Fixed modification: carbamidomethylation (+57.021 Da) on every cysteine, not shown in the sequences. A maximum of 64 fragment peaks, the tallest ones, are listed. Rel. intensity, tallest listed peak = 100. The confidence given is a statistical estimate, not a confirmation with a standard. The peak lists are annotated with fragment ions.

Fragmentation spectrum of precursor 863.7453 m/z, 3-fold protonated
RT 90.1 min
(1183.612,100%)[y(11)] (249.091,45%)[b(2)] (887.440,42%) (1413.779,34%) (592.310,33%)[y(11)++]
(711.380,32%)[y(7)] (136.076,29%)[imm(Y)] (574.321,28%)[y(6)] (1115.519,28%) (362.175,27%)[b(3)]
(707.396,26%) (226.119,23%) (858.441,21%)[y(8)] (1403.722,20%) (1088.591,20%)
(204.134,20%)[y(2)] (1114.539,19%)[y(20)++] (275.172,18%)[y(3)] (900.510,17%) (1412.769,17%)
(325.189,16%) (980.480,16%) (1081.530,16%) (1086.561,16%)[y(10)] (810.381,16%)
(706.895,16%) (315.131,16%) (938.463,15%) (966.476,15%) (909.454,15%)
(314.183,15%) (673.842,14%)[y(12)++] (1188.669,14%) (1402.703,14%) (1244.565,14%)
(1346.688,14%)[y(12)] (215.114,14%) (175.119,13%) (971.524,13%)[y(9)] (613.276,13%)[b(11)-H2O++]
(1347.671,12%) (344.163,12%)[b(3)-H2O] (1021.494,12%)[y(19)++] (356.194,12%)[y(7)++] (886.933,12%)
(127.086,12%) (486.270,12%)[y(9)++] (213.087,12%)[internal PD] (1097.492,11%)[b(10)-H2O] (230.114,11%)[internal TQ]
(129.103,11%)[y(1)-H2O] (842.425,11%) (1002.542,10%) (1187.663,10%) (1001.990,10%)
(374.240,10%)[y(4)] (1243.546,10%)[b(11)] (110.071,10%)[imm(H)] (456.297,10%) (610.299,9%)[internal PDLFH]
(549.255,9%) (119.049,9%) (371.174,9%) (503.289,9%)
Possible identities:
1. M[Oxidation]TIWGNHSATQYPDLFHAEVAGK | high
PTMs: oxidation on M1 | Elemental formula: C116H169N31O35S | Theoretical neutral mass: 2588.2118 Da | Precursor error: +0.9 ppm | Explained intensity: 50% | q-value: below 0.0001 | Source protein: Malate dehydrogenase (mdh, P9WK13) | Residues: 182-204

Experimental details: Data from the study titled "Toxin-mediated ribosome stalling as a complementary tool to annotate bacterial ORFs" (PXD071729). Biological source: Mycobacterium tuberculosis H37Rv. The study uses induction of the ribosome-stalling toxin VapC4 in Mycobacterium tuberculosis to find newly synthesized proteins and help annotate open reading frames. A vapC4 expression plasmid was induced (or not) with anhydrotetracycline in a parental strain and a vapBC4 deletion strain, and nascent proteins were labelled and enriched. enzyme=trypsin. These spectra were measured on Orbitrap Eclipse.